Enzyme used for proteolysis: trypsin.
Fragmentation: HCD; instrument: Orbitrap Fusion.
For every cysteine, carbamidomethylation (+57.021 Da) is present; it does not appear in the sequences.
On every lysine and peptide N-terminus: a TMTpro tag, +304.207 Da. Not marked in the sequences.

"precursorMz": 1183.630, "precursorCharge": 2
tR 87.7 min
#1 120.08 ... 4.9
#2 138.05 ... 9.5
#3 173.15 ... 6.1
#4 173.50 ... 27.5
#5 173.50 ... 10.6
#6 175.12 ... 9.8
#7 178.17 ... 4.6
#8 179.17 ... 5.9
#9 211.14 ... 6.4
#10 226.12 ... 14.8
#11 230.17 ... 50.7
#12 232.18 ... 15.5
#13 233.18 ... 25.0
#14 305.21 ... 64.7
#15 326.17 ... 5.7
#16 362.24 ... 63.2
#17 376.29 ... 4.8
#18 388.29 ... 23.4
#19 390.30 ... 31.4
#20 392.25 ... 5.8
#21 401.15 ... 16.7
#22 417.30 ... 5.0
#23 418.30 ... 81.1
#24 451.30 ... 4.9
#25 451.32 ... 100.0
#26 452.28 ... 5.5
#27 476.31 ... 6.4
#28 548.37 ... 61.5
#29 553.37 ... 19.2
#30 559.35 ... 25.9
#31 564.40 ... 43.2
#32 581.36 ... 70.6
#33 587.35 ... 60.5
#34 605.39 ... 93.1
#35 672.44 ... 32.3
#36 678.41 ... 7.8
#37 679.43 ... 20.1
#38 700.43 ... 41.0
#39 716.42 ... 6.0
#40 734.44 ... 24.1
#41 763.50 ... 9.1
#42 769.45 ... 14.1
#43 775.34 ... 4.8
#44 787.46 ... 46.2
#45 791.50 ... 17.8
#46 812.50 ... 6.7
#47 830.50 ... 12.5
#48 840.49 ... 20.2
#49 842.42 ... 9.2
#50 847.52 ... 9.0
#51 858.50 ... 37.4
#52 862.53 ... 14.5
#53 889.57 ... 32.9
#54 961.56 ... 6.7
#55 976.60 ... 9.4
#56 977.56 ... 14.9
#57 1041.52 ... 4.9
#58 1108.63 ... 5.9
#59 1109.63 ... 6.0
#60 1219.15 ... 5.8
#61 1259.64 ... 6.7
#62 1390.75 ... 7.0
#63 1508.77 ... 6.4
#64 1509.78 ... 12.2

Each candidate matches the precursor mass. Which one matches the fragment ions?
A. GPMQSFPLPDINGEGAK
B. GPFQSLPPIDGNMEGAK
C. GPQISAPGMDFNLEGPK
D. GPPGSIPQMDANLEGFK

GPQISAPGMDFNLEGPK, listed as C. How many b and y ions match? 2 for A, 2 for B, 13 for C and 2 for D.

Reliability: secure, 99%
Peak labels: imm. F at 120.08, int. PQ at 226.12, whole tag at 305.21, b1+ at 362.24, int. PGMD at 401.15, y1+ at 451.32, y2+ at 548.37, a3+ at 559.35, b3+ at 587.35, y3+ at 605.39, a4+ at 672.44, b4+ at 700.43, y4-H2O+ at 716.42, y4+ at 734.44, b5-H2O+ at 769.45, b5+ at 787.46, a6+ at 830.50, b6-H2O+ at 840.49, y5+ at 847.52, b6+ at 858.50, y6+ at 961.56, y7+ at 1108.63, y7+ M+1 at 1109.63, y11+ at 1508.77